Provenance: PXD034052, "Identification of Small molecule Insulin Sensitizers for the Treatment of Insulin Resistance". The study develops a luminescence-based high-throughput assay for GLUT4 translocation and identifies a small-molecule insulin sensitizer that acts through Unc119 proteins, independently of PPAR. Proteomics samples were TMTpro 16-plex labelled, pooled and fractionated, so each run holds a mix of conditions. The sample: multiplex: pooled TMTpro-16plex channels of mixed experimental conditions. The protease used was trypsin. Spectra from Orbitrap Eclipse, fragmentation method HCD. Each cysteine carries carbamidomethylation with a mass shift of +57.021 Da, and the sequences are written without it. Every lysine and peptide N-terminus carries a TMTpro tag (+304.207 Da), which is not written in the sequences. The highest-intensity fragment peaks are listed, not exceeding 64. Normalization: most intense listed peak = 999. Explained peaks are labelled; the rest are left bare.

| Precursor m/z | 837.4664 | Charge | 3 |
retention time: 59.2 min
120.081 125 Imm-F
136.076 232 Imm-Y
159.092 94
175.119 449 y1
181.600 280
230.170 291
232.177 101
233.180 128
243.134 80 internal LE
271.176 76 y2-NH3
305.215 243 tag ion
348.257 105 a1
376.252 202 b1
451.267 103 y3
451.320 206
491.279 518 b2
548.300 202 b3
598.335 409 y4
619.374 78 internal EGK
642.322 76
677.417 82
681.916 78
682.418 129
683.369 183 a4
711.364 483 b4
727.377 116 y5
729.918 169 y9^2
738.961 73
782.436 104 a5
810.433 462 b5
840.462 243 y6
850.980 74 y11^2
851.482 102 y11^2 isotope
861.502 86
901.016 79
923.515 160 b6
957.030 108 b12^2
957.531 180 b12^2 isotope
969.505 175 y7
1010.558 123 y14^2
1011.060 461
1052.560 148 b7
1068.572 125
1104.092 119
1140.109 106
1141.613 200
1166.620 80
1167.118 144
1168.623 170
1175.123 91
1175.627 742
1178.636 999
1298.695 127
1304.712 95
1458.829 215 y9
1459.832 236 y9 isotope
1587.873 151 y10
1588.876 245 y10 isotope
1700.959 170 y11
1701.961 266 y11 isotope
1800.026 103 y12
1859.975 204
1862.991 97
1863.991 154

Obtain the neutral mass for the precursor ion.
M = (m/z − 1.00728) × 3 = 2509.377 Da.

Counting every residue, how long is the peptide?
Its length is 16 residues.

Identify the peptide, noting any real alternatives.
{"ADGYVLEGKELEFYLR": "99%"}

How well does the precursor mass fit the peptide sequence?
m/z calculated: 837.4644. Resulting error: +2.4 ppm.

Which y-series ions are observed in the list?
y1, y3, y4, y5, y6, y7, y9, y10, y11, y12 and y14.